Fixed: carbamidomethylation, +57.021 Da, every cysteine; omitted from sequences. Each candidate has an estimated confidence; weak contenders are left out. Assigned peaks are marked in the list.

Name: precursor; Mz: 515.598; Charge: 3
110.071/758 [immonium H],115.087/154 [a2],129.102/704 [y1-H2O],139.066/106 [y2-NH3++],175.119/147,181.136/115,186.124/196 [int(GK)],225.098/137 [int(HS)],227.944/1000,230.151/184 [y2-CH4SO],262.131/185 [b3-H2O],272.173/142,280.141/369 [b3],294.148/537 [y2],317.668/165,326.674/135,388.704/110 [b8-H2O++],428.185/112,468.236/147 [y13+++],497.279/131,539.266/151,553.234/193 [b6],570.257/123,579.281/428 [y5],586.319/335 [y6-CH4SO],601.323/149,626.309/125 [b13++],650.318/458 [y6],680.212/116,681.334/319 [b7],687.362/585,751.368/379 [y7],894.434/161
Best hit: AAHSEGKITAGLDM(ox)K
Certainty: secure
Modifications: oxidation on M14 | Elemental formula: C64H109N19O23S | Matched intensity: 64% | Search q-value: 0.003 | Measured neutral mass: 1543.772 Da | Residues whose order the peaks leave open: S4-G6, G11-D13, M14-K15

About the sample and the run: Species in the dataset: Mus musculus and Heterocephalus glaber. The sample: extract: in-gel tryptic digest. The peptides result from digestion with trypsin. Fragmentation by HCD; spectra measured on Orbitrap Exploris 480.